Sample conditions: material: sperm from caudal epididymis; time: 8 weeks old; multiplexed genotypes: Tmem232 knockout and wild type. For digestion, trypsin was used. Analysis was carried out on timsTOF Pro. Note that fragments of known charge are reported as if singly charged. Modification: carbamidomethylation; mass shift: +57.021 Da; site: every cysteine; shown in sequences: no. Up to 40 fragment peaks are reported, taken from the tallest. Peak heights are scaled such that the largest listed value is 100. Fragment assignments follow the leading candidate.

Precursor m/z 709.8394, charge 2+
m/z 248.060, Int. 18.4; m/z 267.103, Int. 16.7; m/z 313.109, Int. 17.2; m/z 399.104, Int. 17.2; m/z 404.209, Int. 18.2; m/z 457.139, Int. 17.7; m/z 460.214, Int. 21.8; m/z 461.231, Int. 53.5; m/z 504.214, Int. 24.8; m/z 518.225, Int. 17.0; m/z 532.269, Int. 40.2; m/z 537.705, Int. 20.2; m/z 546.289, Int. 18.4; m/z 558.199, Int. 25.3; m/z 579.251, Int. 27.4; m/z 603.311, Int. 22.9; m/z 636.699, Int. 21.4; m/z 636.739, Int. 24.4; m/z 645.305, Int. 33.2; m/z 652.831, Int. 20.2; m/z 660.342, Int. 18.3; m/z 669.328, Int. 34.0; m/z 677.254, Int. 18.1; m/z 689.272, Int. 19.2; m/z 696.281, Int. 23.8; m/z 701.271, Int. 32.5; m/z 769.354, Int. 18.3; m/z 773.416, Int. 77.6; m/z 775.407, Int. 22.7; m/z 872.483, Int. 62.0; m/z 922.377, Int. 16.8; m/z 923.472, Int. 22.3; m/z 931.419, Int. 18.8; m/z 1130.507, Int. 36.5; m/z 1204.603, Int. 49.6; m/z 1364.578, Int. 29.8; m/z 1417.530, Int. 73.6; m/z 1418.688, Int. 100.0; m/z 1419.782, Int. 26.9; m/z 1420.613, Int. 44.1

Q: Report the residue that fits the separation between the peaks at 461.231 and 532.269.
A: Gap: 71.038 | Match: alanine (A) | Residue mass: 71.037

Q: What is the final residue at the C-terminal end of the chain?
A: Lysine (K).

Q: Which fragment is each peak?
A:
- b3-H2O, 313.109
- y3, 404.209
- y4, 461.231
- y5, 532.269
- y12(2+), 652.831
- y6, 660.342
- y7, 773.416
- y8, 872.483

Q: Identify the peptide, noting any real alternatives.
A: NTDSEVLQAGEQK
Probability: 99%

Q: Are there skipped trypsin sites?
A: No site was missed.

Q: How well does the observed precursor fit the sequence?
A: -3.0 ppm, based on a calculated m/z of 709.8415.